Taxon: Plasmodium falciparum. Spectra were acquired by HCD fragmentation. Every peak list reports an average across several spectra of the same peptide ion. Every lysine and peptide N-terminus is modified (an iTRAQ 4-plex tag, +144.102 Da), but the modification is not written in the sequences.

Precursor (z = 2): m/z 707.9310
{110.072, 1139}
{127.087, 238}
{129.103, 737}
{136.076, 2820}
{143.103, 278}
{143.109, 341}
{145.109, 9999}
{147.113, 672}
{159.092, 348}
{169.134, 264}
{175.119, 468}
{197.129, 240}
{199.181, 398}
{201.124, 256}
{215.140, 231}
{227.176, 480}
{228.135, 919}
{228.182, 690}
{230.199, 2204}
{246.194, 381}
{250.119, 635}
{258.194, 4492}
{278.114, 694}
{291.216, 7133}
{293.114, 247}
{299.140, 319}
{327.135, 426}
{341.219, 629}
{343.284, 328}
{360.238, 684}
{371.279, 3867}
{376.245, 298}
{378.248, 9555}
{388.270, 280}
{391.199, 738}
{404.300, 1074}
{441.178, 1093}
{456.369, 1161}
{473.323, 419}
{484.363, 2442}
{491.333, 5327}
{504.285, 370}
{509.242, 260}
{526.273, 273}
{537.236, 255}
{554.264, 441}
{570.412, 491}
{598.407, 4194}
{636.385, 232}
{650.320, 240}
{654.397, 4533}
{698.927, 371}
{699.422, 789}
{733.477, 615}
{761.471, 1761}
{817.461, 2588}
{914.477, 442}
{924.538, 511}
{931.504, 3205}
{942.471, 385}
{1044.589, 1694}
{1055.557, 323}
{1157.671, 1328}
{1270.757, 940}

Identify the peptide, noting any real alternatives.
ILLNYYLSK
Posterior probability: 0.99
Other possibilities: none

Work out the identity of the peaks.
145.11 → tag ion
378.25 → y_2
291.22 → y_1
491.33 → y_3
654.40 → y_4
258.19 → b_1
598.41 → b_4
371.28 → b_2
931.50 → y_6
136.08 → imm Y
817.46 → y_5
484.36 → b_3
230.20 → a_1
761.47 → b_5
1044.59 → y_7
1157.67 → y_8
456.37 → a_3
441.18 → internal NYY
228.14 → internal LN
699.42 → prec-NH3++
391.20 → internal LNY
278.11 → internal NY
360.24 → y_2-H2O
250.12 → internal NY-CO
341.22 → internal LLN
733.48 → a_5
924.54 → b_6
570.41 → a_4
227.18 → internal LL
914.48 → y_6-NH3
554.26 → internal LNYY
327.14 → internal YY
473.32 → y_3-H2O
199.18 → internal LL-CO
698.93 → prec-H2O++
504.29 → internal LLNY
343.28 → a_2
299.14 → internal YY-CO
201.12 → internal LS
636.39 → y_4-H2O

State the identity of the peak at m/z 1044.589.
The peak at m/z 1044.589 is assigned to y_7, which represents the last 7 residues (LNYYLSK), charge 1+.

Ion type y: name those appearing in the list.
y1, y2, y3, y4, y5, y6, y7 and y8.

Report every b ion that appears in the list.
b1, b2, b3, b4, b5 and b6.